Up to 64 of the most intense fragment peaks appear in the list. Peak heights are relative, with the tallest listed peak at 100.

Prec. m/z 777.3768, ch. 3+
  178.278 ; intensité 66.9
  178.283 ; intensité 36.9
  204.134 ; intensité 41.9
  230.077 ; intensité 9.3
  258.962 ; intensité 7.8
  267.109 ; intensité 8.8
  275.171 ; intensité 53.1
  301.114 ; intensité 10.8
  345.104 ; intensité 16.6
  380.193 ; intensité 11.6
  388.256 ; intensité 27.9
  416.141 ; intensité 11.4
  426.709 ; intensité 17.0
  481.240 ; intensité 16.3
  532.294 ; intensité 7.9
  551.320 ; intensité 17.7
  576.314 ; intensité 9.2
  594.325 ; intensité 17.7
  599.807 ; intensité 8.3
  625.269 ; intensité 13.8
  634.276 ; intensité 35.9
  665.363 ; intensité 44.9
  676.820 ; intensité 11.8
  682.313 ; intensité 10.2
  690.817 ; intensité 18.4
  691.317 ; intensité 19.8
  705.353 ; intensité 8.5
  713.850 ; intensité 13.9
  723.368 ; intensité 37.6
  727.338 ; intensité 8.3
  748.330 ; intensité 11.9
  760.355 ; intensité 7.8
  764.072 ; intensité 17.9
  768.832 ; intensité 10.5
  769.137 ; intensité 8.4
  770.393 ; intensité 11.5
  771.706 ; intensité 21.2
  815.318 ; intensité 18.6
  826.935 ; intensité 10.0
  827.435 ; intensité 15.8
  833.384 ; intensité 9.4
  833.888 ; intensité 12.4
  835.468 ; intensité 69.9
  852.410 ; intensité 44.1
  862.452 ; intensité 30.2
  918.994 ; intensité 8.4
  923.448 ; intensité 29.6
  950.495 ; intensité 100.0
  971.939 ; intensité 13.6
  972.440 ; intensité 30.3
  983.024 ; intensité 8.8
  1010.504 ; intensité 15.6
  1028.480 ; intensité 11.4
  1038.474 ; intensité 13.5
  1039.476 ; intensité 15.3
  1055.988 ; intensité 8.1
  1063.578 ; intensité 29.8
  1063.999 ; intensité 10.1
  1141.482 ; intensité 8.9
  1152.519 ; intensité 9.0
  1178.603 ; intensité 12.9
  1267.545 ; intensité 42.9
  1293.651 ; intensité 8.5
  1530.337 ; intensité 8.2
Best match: HELTIEEADNDLDGLNYLAGK
ID confidence: 99%
Modified residues: none | Elemental formula: C100H156N26O38 | Theoretical neutral mass: 2329.1074 Da | Error: +0.5 ppm | Species: Bacillus subtilis | Residues whose order the peaks leave open: H1-E2, G14-L15, G20-K21
Peak identities:
204.13 y2
230.08 int DN
267.11 b2
275.17 y3
301.11 int ADN
345.10 int DND
380.19 b3
388.26 y4
416.14 int ADND
426.71 b7^2+
481.24 b4
532.29 y10^2+
551.32 y5
576.31 b5-18
594.33 b5
625.27 b11-18^2+
634.28 b11^2+
665.36 y6
690.82 b12^2+
691.32 b12^2+ 13C
705.35 b6-18
723.37 b6
748.33 b13^2+
771.71 prec-17^3+
833.38 b15^2+
833.89 b15^2+ 13C
835.47 y8
852.41 b7
923.45 b8
950.50 y9
971.94 b17^2+
972.44 b17^2+ 13C
1028.48 b18^2+
1038.47 b9
1039.48 b9 13C
1063.58 y10
1064.00 b19^2+
1152.52 b10
1178.60 y11
1267.55 b11

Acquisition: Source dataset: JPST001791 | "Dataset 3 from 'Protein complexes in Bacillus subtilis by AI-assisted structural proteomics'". The sample was taken from Bacillus subtilis subsp. subtilis str. 168. The digesting enzyme was trypsin. The measurements were made on Orbitrap Fusion Lumos.